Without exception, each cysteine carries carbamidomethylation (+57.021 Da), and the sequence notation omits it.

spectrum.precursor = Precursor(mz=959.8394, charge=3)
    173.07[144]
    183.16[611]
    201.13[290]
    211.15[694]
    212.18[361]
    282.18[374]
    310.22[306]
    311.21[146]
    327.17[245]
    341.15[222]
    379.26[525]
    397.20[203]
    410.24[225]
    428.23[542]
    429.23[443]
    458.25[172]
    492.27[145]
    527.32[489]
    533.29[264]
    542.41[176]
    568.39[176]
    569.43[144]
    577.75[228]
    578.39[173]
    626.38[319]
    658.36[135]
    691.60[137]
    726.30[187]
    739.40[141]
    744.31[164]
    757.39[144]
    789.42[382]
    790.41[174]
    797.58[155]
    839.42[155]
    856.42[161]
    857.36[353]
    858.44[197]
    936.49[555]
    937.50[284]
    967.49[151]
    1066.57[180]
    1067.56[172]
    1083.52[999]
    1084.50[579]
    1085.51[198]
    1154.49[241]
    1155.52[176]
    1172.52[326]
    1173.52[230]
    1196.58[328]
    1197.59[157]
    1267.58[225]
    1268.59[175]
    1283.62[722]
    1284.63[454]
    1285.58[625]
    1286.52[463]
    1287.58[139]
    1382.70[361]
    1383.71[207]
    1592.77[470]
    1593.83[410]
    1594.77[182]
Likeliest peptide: VTVEPQDSGTSALPLVSLFFYVVTDGK(+8.01)
Confidence in the match: 99%
Modifications: a heavy SILAC label on K27
Molecular formula: C126[13C]6H205N27[15N]2O42
Theoretical neutral mass: 2876.4939 Da
Precursor mass error: +0.9 ppm
Cleavages seen: 14 of 26
Neutral mass: 2876.496 Da
Order not shown by the fragments: V1-T2, V3-S8, G9-A12, P14-V16, G26-K27
Peak annotations: 212.18 (y2) | 327.17 (y3) | 428.23 (y4) | 527.32 (y5) | 626.38 (y6) | 789.42 (y7) | 936.49 (y8) | 1083.52 (y9) | 542.41 (y9^2) | 1196.58 (y10) | 1283.62 (y11) | 1592.77 (y14) | 201.13 (b2) | 856.42 (b8) | 1172.52 (b12) | 1285.58 (b13) | 410.24 (y4-H2O) | 1066.57 (y9-NH3) | 183.16 (b2-H2O) | 282.18 (b3-H2O) | 839.42 (b8-NH3) | 1154.49 (b12-H2O) | 173.07 (a2) | 739.40 (b15-H2O^2 or y13-H2O^2) | 1382.70 (y12 or b14) | 790.41 (y7 isotope) | 937.50 (y8 isotope) | 1084.50 (y9 isotope) | 1173.52 (b12 isotope) | 1197.59 (y10 isotope) | 1284.63 (y11 isotope) | 1286.52 (b13 isotope) | 1593.83 (y14 isotope)

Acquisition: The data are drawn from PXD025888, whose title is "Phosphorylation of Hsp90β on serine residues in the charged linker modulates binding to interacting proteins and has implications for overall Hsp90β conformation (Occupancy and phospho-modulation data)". Source species: Homo sapiens. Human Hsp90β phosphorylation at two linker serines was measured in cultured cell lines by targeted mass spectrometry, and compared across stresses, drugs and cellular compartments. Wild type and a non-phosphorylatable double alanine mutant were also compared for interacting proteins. Instrument | Orbitrap Fusion. Expect fragment mass errors of up to 0.5 m/z.